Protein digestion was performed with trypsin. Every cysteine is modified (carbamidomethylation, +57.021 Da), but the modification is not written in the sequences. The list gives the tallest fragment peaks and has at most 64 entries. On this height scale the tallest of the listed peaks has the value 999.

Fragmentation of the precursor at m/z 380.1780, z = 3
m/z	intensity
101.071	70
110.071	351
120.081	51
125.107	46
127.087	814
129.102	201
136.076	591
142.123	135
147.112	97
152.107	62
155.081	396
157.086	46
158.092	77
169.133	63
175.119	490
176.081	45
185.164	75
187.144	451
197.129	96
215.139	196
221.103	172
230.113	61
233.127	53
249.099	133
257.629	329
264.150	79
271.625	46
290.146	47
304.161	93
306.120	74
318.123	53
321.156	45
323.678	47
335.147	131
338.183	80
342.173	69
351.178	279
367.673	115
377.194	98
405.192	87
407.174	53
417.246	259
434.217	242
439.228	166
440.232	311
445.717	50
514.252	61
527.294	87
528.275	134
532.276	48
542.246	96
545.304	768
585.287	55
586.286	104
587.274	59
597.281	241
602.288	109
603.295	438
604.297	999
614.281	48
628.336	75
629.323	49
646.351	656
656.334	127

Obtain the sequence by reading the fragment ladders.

The precursor m/z of 380.1780 at charge 3+ translates to a neutral mass of 1137.512 Da.

With water plus a proton (19.018) as the starting point, the y ladder from the C-terminus reads:
y1 175.119: +156.101 = R
y2 335.147: +160.028 = C(+57.02)
y3 434.217: +99.070 = V
y4 597.281: +163.064 = Y
From the last y ion to the whole peptide (MH+): 541.24 = a gap, not read here

Beginning at a proton (1.007), read the b ions from the N-terminus:
b2 249.099: +248.092 = a gap that fits M(+15.99) + T (order open)
b3 306.120: +57.021 = G
b4 405.192: +99.072 = V
b5 542.246: +137.054 = H

Sequence with mass gaps: [248.092]GVHYVCR.

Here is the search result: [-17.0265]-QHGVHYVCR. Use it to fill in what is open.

The gap of 248.092 is [-17.0265]-QH, calculated 248.091.
Its calculated mass is 1137.514 Da, and the precursor gives 1137.512.

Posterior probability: 99%
Fragment assignments: imm Q at 101.07, imm H at 110.07, imm Y at 136.08, y1-17 at 158.09, y1 at 175.12, a2 at 221.10, b2 at 249.10, b5^2+ at 271.63, b3 at 306.12, y2-17 at 318.12, y2 at 335.15, y5^2+ at 367.67, a4 at 377.19, b4 at 405.19, y3 at 434.22, y7^2+ at 445.72, y8^2+ at 514.25, b5 at 542.25, y4 at 597.28